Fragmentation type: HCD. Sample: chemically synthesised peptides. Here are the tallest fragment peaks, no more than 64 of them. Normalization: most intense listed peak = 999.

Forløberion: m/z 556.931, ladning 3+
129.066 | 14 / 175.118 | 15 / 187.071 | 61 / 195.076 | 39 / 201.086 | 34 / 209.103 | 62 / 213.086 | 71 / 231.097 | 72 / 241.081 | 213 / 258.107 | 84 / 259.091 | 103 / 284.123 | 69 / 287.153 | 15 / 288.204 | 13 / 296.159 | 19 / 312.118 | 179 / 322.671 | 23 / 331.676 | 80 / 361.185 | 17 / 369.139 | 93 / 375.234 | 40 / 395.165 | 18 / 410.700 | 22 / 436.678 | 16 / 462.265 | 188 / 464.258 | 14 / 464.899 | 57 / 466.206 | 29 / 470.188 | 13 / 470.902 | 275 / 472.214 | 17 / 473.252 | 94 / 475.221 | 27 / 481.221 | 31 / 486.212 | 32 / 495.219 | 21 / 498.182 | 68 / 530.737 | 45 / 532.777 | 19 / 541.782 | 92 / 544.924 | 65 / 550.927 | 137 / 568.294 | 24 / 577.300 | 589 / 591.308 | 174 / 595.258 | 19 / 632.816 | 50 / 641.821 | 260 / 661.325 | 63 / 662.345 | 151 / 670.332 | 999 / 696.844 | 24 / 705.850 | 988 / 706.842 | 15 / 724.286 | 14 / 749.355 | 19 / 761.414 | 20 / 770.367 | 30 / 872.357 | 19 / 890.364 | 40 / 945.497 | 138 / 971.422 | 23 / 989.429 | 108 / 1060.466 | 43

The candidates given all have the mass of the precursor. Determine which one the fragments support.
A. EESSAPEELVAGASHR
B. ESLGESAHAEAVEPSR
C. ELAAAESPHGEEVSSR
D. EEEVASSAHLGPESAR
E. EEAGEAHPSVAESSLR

E = EEAGEAHPSVAESSLR. Counting the matched b and y ions gives 5 for A, 2 for B, 3 for C, 4 for D and 19 for E.

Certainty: 99%
Marked peaks: 670.33 [y13++] | 705.85 [y14++] | 577.30 [y11++] | 470.90 [y14+++] | 641.82 [y12++] | 241.08 [b2-H2O] | 462.27 [y4] | 312.12 [b3-H2O] | 591.31 [y5] | 662.35 [y6] | 945.50 [y9] | 550.93 [p-H2O+++] | 989.43 [b10-H2O] | 259.09 [b2] | 473.25 [y9++] | 369.14 [b4-H2O] | 541.78 [y10++] | 258.11 [int. EAG] | 331.68 [y6++] | 231.10 [a2] | 498.18 [b5-H2O] | 661.33 [y13-H2O++] | 209.10 [int. AH] | 187.07 [int. GE] | 632.82 [y12-H2O++] | 530.74 [b11-H2O++] | 1060.47 [b11-H2O] | 375.23 [y3] | 890.36 [b9-H2O] | 201.09 [int. EA] | 770.37 [y15++] | 568.29 [y11-H2O++] | 696.84 [y14-H2O++] | 322.67 [y6-H2O++] | 495.22 [b10-H2O++] | 761.41 [y7] | 296.16 [y5++] | 595.26 [b12-H2O++] | 532.78 [y10-H2O++] | 395.17 [int. GEAH] | 175.12 [y1] | 287.15 [y5-H2O++] | 129.07 [int. AG] | 724.29 [b7] | 288.20 [y2]